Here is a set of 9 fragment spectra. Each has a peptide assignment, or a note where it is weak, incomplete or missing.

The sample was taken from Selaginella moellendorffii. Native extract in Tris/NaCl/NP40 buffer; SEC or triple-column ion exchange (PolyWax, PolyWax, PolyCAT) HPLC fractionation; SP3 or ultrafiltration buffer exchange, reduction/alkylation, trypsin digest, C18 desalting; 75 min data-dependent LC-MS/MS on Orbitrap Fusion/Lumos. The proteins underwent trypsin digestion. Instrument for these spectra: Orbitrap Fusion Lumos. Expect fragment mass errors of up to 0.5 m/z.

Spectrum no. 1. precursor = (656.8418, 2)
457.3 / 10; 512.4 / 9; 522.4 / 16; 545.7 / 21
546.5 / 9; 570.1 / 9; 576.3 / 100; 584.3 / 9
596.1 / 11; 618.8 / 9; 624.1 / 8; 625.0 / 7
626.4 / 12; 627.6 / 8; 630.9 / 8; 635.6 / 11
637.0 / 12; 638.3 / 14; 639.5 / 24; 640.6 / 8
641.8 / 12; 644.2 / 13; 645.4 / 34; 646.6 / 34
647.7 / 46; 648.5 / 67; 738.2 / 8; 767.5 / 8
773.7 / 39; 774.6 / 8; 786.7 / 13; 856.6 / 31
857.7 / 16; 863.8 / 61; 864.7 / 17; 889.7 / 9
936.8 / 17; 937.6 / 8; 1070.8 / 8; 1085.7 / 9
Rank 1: LNNDPDVGDLLK (fairly high)
Molecular formula: C56H93N15O21
Error: +1.5 ppm
Bonds covered: 3 of 11
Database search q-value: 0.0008
Measured neutral mass: 1311.669 Da
Residues the ladder does not order: L1-N2, N3-D4, P5-V7, G8-K12
Ion assignments: b4 at 457.3, y5 at 545.7, y5 M+1 at 546.5, precursor-H2O++ at 647.7, y8 at 856.6, y8 M+1 at 857.7, y10 at 1085.7

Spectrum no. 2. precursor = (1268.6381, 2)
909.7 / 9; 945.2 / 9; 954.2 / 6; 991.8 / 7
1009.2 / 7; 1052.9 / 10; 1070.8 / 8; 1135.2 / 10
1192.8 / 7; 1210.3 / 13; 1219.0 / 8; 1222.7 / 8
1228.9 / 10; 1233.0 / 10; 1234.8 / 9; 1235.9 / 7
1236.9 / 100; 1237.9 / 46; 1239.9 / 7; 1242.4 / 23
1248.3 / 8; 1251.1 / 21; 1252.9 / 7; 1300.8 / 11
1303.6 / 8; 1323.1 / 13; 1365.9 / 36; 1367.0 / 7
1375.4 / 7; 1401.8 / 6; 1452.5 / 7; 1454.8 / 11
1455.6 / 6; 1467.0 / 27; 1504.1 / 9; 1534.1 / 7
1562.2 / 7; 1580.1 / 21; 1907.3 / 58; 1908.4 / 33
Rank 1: LLTSSQPTELTEPETEYSVNAVK (fairly high)
Molecular formula: C110H178N26O42
Error: +1.0 ppm
Bonds covered: 6 of 22
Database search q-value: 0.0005
Measured neutral mass: 2535.262 Da
Residues the ladder does not order: L1-Q6, P7-E9, P13-T15, E16-K23
Ion assignments: y8 at 909.7, y17-H2O++ at 945.2, y17++ at 954.2, y18-H2O++ at 1009.2, b10-H2O at 1052.9, b10 at 1070.8, y11-H2O at 1219.0, y11 at 1236.9, y11 M+1 at 1237.9, b12 at 1300.8, y12 at 1365.9, y12 M+1 at 1367.0, y13 at 1467.0, y14 at 1580.1, y17 at 1907.3, y17 M+1 at 1908.4

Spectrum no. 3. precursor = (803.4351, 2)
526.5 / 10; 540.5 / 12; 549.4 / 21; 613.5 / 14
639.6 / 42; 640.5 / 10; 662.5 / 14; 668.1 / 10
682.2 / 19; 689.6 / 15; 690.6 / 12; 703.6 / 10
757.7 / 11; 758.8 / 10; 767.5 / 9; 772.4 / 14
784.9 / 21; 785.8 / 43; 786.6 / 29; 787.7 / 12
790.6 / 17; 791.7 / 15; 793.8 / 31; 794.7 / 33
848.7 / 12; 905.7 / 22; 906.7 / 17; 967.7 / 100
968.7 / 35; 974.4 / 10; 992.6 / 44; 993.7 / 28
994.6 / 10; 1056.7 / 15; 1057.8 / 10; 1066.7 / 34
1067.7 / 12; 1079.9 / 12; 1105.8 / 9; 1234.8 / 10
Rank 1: LIEALVYPNPSAYR (low)
Measured neutral mass: 1604.856 Da
Ion assignments: b5 at 540.5, b6 at 639.6, b6 M+1 at 640.5, precursor-H2O++ at 794.7, y8 at 967.7, y8 M+1 at 968.7, y9 at 1066.7, y9 M+1 at 1067.7

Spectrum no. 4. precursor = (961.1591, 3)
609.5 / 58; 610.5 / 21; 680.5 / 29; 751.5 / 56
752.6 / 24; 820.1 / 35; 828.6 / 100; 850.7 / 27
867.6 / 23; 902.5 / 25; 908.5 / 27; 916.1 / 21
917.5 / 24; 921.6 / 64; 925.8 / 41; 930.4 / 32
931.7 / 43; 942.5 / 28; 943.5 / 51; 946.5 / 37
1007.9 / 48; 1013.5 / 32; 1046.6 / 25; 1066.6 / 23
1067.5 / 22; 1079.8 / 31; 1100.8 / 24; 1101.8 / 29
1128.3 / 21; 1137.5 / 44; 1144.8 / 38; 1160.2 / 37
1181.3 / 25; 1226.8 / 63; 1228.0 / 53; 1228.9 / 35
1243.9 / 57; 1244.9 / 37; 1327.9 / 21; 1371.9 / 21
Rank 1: SAGITSDVAASALVGAANVFGTAVAASLM[Oxidation]DK (fairly high)
Molecular formula: C123H205N33O44S
Error: +0.5 ppm
Bonds covered: 10 of 30
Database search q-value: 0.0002
Measured neutral mass: 2880.455 Da
Residues the ladder does not order: S1-L13, G15-A16, A17-V19, G21-T22, S27-K31
Ion assignments: y5 at 609.5, y5 M+1 at 610.5, y6 at 680.5, y7 at 751.5, y7 M+1 at 752.6, y17++ at 820.1, b19++ at 828.6, y8 at 850.7, y9 at 921.6, b23-H2O++ at 1007.9, y11 at 1079.8, b25++ at 1101.8, b26-H2O++ at 1128.3, b26++ at 1137.5, b13 at 1144.8, y12 at 1226.8, y12 M+1 at 1228.0, b14 at 1243.9, b14 M+1 at 1244.9, b16 at 1371.9

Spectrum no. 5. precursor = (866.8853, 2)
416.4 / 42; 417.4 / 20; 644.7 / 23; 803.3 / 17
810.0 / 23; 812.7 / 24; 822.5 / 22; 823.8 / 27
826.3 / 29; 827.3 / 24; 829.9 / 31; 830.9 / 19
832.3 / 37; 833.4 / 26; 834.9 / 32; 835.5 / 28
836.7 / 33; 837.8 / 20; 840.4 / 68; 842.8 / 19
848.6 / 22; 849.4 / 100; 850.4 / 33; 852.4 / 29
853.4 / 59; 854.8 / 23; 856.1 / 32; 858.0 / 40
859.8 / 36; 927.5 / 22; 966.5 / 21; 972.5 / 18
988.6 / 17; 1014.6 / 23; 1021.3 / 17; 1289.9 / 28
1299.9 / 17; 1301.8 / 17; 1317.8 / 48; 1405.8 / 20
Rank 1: ASDGLDDAESQEVSPGR (fairly high)
Molecular formula: C68H109N21O32
Error: +0.7 ppm
Bonds covered: 5 of 16
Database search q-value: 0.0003
Measured neutral mass: 1731.756 Da
Residues the ladder does not order: A1-L5, D6-A8, S10-Q11, E12-V13, S14-R17
Ion assignments: y4 at 416.4, y6 at 644.7, precursor-H2O++ at 858.0, y8 at 859.8, y9 at 988.6, y12 at 1289.9, b13-H2O at 1299.9, b13 at 1317.8

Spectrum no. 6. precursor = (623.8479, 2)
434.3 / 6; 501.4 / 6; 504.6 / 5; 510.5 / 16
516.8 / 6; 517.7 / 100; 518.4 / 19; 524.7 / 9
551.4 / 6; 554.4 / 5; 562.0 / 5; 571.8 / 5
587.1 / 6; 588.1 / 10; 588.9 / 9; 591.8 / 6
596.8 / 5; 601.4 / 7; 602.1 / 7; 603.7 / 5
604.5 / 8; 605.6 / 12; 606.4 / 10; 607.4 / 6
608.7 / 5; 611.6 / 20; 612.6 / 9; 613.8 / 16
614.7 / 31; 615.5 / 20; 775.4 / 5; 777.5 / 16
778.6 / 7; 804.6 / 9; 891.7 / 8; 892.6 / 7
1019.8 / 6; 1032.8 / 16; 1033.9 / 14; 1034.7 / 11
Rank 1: TIDISIAVATDK (fairly high)
Molecular formula: C54H95N13O20
Error: -0.3 ppm
Bonds covered: 4 of 11
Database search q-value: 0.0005
Measured neutral mass: 1245.681 Da
Residues the ladder does not order: T1-I2, D3-I4, S5-I6, A7-V8, A9-K12
Ion assignments: y4 at 434.3, y6 at 604.5, precursor-H2O++ at 614.7, y8 at 804.6, y10 at 1032.8

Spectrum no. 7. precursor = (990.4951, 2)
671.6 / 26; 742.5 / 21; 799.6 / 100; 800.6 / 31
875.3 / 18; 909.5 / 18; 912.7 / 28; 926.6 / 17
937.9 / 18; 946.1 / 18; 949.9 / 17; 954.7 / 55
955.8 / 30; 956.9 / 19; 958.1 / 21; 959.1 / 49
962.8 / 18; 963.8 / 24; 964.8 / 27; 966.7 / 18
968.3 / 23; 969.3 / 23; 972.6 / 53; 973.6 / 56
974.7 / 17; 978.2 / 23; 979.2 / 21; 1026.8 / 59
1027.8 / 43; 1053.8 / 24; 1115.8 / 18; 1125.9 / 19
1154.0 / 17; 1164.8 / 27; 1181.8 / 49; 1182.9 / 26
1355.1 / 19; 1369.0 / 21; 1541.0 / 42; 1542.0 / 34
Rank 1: VGGLLGDENVNISFM[Oxidation]SVGR (fairly high)
Molecular formula: C84H138N24O29S
Error: -1.3 ppm
Bonds covered: 7 of 18
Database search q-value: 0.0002
Measured neutral mass: 1978.976 Da
Residues the ladder does not order: V1-L5, E8-N9, S13-R19
Ion assignments: y13++ at 742.5, y7 at 799.6, y7 M+1 at 800.6, y8 at 912.7, b10 at 954.7, b10 M+1 at 955.8, y9 at 1026.8, y9 M+1 at 1027.8, y10 at 1125.9, b12-NH3 at 1164.8, b12 at 1181.8, b12 M+1 at 1182.9, y12 at 1369.0, y14 at 1541.0, y14 M+1 at 1542.0

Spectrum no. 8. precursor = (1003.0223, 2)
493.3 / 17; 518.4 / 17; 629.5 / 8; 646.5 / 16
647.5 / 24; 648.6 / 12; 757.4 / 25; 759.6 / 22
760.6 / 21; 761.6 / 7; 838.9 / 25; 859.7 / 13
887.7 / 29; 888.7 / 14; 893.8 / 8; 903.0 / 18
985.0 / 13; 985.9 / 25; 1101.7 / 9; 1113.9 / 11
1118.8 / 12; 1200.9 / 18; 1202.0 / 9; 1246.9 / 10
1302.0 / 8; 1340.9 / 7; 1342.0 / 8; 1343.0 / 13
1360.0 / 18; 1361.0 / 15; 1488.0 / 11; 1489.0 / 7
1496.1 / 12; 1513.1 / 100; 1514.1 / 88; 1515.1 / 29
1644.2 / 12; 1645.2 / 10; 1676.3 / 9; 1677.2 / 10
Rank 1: SNQYPNTSLLQIQGVNTK (high)
Molecular formula: C86H141N25O30
Error: +1.2 ppm
Bonds covered: 10 of 17
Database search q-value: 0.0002
Measured neutral mass: 2004.030 Da
Residues the ladder does not order: S1-Q3, P5-N6, G14-V15, N16-K18
Ion assignments: b4 at 493.3, y5 at 518.4, y6-NH3 at 629.5, y6 at 646.5, y14++ at 757.4, y7 at 759.6, y15++ at 838.9, y8 at 887.7, y8 M+1 at 888.7, y16-H2O++ at 893.8, b10-NH3 at 1101.7, y10 at 1113.9, b10 at 1118.8, y11 at 1200.9, y11 M+1 at 1202.0, b11 at 1246.9, y12 at 1302.0, b12-H2O at 1342.0, b12-NH3 at 1343.0, b12 at 1360.0, b12 M+1 at 1361.0, b13 at 1488.0, b13 M+1 at 1489.0, y14-NH3 at 1496.1, y14 at 1513.1, y14 M+1 at 1514.1, b15 at 1644.2, b15 M+1 at 1645.2, y15 at 1676.3, y15 M+1 at 1677.2

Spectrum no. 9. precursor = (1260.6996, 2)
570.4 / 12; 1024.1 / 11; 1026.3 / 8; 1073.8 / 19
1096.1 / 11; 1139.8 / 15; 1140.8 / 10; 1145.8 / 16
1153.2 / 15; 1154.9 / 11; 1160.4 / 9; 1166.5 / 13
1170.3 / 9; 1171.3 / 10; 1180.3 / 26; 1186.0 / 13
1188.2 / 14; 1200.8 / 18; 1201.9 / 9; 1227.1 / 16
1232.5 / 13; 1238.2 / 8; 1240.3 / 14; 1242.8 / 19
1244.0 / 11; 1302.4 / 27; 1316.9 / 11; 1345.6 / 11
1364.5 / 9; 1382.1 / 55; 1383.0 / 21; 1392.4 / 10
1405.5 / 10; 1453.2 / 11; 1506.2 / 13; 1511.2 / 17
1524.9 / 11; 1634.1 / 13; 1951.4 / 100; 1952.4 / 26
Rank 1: AGATAVVPETLEPSLQLAAAVLAEAK (low)
Measured neutral mass: 2519.385 Da
Ion assignments: b7 at 570.4, b12 at 1139.8, b12 M+1 at 1140.8, y14 at 1382.1, y14 M+1 at 1383.0, y15 at 1511.2, y19 at 1951.4, y19 M+1 at 1952.4